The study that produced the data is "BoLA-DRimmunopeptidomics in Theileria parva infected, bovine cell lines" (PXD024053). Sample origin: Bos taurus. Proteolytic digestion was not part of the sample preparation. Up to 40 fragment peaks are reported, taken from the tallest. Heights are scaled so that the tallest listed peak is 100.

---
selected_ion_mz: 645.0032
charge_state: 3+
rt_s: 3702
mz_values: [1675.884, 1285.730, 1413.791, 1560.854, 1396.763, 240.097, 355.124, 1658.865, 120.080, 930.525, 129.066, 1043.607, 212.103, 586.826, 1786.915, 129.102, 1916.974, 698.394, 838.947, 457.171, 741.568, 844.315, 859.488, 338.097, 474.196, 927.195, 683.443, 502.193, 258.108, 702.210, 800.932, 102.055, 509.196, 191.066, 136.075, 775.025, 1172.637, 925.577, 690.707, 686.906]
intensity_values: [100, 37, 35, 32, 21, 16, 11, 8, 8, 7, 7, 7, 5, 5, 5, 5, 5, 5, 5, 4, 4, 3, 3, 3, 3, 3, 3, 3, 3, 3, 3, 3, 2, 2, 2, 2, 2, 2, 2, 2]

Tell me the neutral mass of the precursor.
M = (m/z − 1.00728) × 3 = 1931.988 Da.

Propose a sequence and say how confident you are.
EQDFQLEIAKKIEIGDG, probability 0.99

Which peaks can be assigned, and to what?
102.06: a1
120.08: immonium F
191.07: y2
240.10: b2-H2O
258.11: b2
355.12: b3-H2O
502.19: b4-H2O
586.83: y11^2
698.39: y13-H2O^2
859.49: y8
930.53: y9
1043.61: y10
1172.64: y11
1285.73: y12
1396.76: y13-NH3
1413.79: y13
1560.85: y14
1658.87: y15-NH3
1675.88: y15
1786.92: y16-NH3

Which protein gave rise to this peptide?
Twinfilin actin binding protein 2 (TWF2, A0AAA9RYK0), residues 324 to 340 (shared; other genes: 1).